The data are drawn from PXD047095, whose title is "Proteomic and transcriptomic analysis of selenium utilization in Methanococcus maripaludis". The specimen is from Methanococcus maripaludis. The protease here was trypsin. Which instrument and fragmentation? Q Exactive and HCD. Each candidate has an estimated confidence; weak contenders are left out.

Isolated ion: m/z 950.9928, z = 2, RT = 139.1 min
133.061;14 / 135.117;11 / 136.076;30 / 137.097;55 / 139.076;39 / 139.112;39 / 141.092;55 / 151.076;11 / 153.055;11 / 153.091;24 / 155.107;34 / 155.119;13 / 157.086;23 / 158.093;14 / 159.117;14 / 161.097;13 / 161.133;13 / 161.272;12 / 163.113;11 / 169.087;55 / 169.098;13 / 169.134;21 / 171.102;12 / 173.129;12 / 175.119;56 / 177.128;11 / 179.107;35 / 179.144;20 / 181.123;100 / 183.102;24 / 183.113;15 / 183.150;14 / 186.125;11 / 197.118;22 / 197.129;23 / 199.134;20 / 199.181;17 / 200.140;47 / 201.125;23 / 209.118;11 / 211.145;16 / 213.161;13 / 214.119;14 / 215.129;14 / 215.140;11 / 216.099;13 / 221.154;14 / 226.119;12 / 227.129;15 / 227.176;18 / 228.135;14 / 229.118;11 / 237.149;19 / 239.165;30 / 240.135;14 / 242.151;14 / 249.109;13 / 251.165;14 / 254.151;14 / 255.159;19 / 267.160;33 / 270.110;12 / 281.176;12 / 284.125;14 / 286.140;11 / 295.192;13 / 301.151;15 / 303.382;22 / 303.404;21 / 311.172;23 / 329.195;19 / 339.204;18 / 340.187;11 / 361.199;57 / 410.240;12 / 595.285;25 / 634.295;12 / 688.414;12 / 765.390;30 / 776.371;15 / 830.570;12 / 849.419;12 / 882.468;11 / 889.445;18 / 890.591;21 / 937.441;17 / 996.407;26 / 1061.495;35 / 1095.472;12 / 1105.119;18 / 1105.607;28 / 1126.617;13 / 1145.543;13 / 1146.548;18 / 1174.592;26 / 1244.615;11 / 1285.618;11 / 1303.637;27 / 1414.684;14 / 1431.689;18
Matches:
- LGVSIQELGDIAATGDWR - 98%
Modified residues: none
Theoretical neutral mass: 1899.9690 Da
Precursor error: +1.1 ppm
Bond coverage: 9 of 17
Neutral mass: 1899.971 Da
Order taken from the database: L1-I5, G9-D10, T14-D16
Fragment matches: 175.119 is y1 +R; 361.199 is y2 +W; 634.295 is y5 +TGD; 776.371 is y7 +AA; 889.445 is y8 +I; 1061.495 is y10 +GD; 1174.592 is y11 +L; 1303.637 is y12 +E; 1431.689 is y13 +Q; 158.093 is y1-NH3; 1285.618 is y12-H2O; 339.204 is b4-H2O